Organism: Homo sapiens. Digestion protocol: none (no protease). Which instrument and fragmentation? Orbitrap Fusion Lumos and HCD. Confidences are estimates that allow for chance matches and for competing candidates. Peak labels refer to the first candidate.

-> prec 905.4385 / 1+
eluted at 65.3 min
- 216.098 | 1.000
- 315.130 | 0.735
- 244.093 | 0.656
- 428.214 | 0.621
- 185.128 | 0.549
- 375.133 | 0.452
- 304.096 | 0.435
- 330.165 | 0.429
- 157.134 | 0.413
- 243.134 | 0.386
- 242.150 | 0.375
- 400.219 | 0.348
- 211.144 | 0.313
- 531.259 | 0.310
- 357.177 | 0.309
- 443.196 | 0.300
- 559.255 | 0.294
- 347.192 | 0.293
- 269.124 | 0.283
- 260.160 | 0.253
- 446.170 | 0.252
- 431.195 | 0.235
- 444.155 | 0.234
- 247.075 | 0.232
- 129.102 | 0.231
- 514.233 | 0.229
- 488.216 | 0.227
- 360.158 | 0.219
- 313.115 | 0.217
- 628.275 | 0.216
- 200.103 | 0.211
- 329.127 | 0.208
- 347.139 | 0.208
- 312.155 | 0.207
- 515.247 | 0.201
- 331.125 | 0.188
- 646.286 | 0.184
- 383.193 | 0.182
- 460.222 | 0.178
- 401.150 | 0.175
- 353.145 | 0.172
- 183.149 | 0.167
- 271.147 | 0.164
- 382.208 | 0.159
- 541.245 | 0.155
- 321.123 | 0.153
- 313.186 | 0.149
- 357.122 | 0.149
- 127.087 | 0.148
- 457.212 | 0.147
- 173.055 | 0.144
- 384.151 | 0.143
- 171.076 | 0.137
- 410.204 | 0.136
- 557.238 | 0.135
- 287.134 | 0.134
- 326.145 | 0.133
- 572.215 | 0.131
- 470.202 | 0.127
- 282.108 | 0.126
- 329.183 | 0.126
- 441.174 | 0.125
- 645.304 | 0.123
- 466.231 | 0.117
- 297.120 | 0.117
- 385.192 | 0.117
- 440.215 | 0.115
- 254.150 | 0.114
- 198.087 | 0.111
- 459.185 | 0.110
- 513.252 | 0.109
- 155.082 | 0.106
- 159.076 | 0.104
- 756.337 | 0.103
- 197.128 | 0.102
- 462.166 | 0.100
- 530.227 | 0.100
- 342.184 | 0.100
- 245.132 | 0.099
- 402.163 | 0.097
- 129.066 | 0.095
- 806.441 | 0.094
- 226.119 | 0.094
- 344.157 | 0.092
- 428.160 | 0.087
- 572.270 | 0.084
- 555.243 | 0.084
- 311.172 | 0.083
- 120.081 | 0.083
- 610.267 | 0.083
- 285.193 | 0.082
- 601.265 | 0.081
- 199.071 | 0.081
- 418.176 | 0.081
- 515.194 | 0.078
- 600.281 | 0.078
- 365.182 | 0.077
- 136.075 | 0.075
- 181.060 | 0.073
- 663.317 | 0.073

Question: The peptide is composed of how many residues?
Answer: Residue count: 9.

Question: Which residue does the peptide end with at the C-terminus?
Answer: L/I = leucine or isoleucine.

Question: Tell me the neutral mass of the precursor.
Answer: That works out to 904.431 Da: (m/z − 1.00728) × 1.

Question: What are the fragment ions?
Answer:
* 157.134 = a2
* 185.128 = b2
* 242.150 = y2-H2O
* 260.160 = y2
* 329.183 = y3-H2O
* 347.192 = y3
* 400.219 = y4-H2O
* 431.195 = b4
* 460.222 = a5
* 470.202 = b5-H2O
* 488.216 = b5
* 531.259 = a6
* 541.245 = b6-H2O
* 559.255 = b6
* 572.270 = y6-H2O
* 628.275 = b7-H2O
* 646.286 = b7
* 756.337 = b8-H2O

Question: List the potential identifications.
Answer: ALMDGASQL, confident